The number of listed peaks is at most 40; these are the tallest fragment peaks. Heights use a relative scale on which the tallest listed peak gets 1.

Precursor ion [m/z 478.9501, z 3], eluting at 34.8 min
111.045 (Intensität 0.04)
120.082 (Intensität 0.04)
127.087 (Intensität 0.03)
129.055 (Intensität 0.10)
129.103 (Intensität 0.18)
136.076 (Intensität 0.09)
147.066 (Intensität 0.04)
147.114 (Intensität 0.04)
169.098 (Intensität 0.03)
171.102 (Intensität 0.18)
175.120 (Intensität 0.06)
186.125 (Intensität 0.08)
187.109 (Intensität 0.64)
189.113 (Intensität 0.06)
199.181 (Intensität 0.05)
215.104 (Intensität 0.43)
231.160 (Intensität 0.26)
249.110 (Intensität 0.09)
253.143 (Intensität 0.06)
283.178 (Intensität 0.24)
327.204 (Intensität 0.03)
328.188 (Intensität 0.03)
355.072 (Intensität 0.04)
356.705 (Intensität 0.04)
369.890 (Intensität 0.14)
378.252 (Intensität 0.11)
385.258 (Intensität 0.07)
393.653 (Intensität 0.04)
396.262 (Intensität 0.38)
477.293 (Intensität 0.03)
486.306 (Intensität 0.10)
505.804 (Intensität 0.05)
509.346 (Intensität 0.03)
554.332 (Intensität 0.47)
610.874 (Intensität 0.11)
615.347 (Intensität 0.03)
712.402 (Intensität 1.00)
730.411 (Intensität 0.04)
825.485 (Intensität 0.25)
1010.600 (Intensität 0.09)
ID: DVLPGKLPETPLR - 0.99
Elemental formula: C65H111N17O19
Backbone bonds with an ion: 10 of 12
Protein's organism: Homo sapiens
What each peak is: 712.402 = y6, 187.109 = a2, 554.332 = y10^2+, 215.104 = b2, 396.262 = internal LPGK, 825.485 = y7, 283.178 = internal PGK, 369.890 = y10^3+, 610.874 = y11^2+, 486.306 = y4, 1010.600 = y9, 186.125 = internal GK, 385.258 = y3, 175.120 = y1, 505.804 = y9^2+, 356.705 = y6^2+, 615.347 = y5, 477.293 = y8^2+, 328.188 = b3

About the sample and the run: The sample derives from Homo sapiens. Fragmented by HCD.